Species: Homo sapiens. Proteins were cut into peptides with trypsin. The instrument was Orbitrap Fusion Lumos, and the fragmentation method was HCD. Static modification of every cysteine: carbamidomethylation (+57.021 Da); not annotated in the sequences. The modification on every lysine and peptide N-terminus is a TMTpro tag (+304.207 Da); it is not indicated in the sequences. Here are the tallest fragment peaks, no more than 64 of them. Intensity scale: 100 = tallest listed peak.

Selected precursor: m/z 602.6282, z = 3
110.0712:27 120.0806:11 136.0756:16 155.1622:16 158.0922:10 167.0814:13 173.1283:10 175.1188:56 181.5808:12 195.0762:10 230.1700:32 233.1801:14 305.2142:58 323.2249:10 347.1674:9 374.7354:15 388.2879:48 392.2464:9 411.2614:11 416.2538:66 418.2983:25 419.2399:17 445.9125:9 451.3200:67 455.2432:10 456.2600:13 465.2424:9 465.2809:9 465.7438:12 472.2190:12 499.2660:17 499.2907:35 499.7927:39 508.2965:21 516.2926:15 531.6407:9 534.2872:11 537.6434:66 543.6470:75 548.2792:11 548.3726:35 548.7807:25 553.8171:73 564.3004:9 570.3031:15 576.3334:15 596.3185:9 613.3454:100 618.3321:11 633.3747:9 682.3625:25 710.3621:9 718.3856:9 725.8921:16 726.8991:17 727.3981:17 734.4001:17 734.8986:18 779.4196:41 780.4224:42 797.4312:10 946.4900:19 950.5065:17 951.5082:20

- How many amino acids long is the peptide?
  It has 12 residues.

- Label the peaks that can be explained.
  {"175.1188": "y1 +R", "419.2399": "y3 +PF", "516.2926": "y4 +P", "613.3454": "y5 +P", "392.2464": "b1 +S", "374.7354": "b4++ +LSR", "465.2424": "b5++ +T(+79.97)", "158.0922": "y1-NH3", "499.2660": "y4-NH3", "596.3185": "y5-NH3", "682.3625": "y6-H3PO4", "779.4196": "y7-H3PO4", "416.2538": "b5-H3PO4++", "548.2792": "b7-H3PO4++", "120.0806": "F immonium", "305.2142": "intact tag"}

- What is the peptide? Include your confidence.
  SLSRT(+79.97)PS(+79.97)PPPFR
Probability: 0.98
Competing matches: none

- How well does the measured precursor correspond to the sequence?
  The mass error is +1.6 ppm, as the calculated m/z is 602.6272.

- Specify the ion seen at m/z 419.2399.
  m/z 419.2399 represents y3, namely the last 3 residues (PFR), charge 1+.